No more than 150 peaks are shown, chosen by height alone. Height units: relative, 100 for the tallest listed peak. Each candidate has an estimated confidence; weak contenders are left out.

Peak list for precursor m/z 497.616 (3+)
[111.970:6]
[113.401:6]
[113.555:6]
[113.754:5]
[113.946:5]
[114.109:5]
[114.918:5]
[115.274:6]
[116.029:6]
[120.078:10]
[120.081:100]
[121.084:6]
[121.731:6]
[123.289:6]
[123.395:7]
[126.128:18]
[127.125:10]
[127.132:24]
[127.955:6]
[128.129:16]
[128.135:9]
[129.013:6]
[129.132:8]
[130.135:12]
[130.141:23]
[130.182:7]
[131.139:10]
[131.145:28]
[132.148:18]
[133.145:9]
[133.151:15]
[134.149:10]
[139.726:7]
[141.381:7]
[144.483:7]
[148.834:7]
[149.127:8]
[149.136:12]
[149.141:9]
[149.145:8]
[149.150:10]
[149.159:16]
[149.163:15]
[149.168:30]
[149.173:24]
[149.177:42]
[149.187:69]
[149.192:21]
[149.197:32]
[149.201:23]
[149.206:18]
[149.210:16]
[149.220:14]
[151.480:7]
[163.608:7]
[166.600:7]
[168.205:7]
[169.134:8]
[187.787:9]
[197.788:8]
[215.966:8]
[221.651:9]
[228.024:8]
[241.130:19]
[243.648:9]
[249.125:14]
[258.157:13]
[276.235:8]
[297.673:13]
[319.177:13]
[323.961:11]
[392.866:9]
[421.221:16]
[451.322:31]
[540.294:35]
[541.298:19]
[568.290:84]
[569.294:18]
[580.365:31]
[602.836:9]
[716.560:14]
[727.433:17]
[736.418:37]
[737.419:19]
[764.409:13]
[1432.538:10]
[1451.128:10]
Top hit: TRYFPVFEK(+304.21), probability 0.99
Monoisotopic mass: 1489.8254 Da | Matched intensity: 49% | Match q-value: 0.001 | Source protein: Glutathione S-transferase A4 (Gsta4, P24472) | Position in protein: 130-138
Fragment matches: 451.32 y1 | 580.37 y2 | 727.43 y3 | 258.16 b2 | 421.22 b3 | 568.29 b4 | 764.41 b6 | 241.13 b2-NH3 | 540.29 a4 | 736.42 a6 | 120.08 immonium F | 126.13 tag reporter | 127.13 tag reporter | 127.13 tag reporter | 128.13 tag reporter | 128.14 tag reporter | 129.13 tag reporter | 130.14 tag reporter | 130.14 tag reporter | 131.14 tag reporter | 131.15 tag reporter | 132.15 tag reporter | 133.15 tag reporter | 133.15 tag reporter | 134.15 tag reporter | 121.08 immonium F isotope | 541.30 a4 isotope | 569.29 b4 isotope | 737.42 a6 isotope

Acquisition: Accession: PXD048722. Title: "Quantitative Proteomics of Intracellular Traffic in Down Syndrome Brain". Sample origin: Mus musculus. The sample: strain: Ts65Dn x B6C3F1 offspring; material: cerebral cortex synaptic fraction; extract: Triton-insoluble synaptic fraction. Protease for the digest: trypsin. Measured on Orbitrap Fusion.